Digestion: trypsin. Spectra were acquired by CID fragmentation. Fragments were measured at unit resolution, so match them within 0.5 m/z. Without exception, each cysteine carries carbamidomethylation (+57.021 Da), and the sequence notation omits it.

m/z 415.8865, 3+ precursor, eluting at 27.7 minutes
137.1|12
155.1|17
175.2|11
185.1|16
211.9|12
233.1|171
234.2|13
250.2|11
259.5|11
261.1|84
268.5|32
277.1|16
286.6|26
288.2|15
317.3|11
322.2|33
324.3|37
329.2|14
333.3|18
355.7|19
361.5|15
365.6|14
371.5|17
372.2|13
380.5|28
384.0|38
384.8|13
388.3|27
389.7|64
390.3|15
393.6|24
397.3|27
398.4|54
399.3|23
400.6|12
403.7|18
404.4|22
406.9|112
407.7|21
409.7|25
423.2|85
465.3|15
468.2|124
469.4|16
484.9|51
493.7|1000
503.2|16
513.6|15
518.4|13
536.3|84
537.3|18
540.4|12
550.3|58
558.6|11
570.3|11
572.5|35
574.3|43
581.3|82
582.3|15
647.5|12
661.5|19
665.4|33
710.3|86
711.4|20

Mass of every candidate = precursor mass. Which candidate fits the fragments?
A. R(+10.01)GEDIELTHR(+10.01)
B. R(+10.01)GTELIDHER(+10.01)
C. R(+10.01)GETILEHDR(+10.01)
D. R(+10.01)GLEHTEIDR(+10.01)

Final answer: A, R(+10.01)GEDIELTHR(+10.01).

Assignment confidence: near certain
What each peak is: 322.2 [y2+]; 324.3 [y5-H2O++]; 389.7 [y6++]; 423.2 [y3+]; 468.2 [b4+]; 536.3 [y4+]; 537.3 [y4+ M+1]; 581.3 [b5+]; 582.3 [b5+ M+1]; 665.4 [y5+]; 710.3 [b6+]; 711.4 [b6+ M+1]